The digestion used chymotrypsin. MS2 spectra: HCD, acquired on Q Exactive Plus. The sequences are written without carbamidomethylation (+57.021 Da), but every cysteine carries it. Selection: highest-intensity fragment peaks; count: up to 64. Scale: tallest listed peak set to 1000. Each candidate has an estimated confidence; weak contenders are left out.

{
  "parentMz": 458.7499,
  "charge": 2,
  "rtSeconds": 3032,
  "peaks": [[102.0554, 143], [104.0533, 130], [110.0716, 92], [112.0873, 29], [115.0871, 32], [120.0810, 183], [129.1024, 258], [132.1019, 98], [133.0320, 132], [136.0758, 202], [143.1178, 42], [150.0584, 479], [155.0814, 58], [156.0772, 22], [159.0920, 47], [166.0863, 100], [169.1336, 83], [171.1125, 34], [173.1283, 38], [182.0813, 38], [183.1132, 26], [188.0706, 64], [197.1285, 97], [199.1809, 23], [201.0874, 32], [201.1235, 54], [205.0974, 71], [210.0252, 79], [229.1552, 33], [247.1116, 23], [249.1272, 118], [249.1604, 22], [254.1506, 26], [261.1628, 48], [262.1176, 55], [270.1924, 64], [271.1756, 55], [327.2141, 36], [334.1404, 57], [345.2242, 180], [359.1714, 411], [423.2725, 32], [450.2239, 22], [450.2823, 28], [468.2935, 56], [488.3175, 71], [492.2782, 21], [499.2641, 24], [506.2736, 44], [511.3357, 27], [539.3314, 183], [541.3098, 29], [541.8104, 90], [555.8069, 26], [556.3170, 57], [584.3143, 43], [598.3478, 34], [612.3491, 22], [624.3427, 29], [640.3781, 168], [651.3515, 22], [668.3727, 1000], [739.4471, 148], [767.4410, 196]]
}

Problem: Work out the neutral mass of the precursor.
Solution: Neutral mass = 2 × (m/z − 1.00728) = 915.485 Da.

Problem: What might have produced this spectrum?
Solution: RLPTAEVM, 99%

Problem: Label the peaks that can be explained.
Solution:
ion	m/z
imm E	102.0554
imm M	104.0533
imm R-NH3	112.0873
y1	150.0584
y2	249.1272
b5-H2O++	261.1628
b2	270.1924
b4-H2O	450.2823
b4	468.2935
a5	511.3357
b5	539.3314
a6	640.3781
b6-NH3	651.3515
b6	668.3727
a7	739.4471
b7	767.4410

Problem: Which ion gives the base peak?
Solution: That peak, m/z 668.3727, is b6: the first 6 residues (RLPTAE), charge 1+.

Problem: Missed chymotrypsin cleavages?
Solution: None present.

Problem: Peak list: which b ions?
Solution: b2, b4, b5, b6 and b7.